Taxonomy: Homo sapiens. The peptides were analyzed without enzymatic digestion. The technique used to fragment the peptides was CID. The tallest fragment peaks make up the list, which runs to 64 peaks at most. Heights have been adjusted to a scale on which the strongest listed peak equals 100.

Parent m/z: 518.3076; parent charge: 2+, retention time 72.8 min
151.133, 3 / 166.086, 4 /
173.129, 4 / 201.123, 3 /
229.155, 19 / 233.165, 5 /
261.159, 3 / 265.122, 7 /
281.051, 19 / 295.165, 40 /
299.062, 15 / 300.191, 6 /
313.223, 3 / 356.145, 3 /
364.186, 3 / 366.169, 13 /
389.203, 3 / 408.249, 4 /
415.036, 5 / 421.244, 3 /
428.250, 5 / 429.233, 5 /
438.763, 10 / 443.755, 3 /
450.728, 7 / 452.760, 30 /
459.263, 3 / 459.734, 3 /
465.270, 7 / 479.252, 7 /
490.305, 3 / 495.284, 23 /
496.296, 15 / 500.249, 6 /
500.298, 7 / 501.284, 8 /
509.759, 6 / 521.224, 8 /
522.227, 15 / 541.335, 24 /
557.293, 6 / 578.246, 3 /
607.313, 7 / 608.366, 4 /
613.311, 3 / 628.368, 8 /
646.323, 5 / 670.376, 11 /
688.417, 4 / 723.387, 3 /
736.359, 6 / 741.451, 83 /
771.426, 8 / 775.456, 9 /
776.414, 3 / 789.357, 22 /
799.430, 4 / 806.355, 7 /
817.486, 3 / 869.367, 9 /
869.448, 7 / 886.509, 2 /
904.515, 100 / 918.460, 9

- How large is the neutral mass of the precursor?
  The expression (m/z − 1.00728) × 2 evaluates to 1034.601 Da.

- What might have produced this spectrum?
  KALDLSLYL (confidence 99%)

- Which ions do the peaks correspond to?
  295.165 (y2) | 408.249 (y3) | 495.284 (y4) | 608.366 (y5) | 723.387 (y6) | 313.223 (b3) | 428.250 (b4) | 541.335 (b5) | 628.368 (b6) | 741.451 (b7) | 904.515 (b8) | 452.760 (b8^2+) | 886.509 (b8-18) | 443.755 (b8-18^2+) | 173.129 (internal-LS-28) | 201.123 (internal-LS) | 364.186 (internal-SLY) | 429.233 (internal-LDLS)

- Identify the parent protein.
  Endoplasmic reticulum aminopeptidase 1 (ERAP1, Q9NZ08), residues 656 to 664.